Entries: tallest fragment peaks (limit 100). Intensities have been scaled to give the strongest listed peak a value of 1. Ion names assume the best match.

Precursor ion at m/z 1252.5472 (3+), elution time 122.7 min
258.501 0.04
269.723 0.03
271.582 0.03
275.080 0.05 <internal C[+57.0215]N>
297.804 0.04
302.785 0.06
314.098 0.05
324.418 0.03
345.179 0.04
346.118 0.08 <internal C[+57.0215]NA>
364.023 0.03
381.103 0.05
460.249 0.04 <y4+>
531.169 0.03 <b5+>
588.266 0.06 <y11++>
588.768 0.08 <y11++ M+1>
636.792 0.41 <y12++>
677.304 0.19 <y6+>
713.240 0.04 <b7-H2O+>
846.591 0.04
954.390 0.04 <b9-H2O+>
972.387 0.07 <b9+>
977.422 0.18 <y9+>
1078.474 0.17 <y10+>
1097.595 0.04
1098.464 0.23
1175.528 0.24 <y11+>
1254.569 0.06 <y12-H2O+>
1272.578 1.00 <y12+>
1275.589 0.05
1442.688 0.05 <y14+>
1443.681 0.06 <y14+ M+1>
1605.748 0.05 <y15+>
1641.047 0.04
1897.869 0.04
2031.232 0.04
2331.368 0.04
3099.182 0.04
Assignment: DQGDDEAQLVDETFC[+57.0215]NALEYGLPPTGGWGC[+57.0215]GIDR 90%
PTMs: carbamidomethylation on C15 and carbamidomethylation on C30; Monoisotopic mass: 3754.6152 Da; Precursor mass error: +1.2 ppm; Matched intensity: 75%; From protein: Lysine--tRNA ligase, cytoplasmic (KRS1, P15180); Protein's organism: Saccharomyces cerevisiae; Order not fixed by the main ion series: D1-D5, E6-L9, V10-E19, G21-L22, G26-W28, G29-C30, G31-R34

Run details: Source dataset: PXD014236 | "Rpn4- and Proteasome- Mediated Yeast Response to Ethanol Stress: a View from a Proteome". Species: Saccharomyces cerevisiae. Conditions of this sample: medium: YPD. Digest: trypsin. Acquisition was done on Q Exactive HF.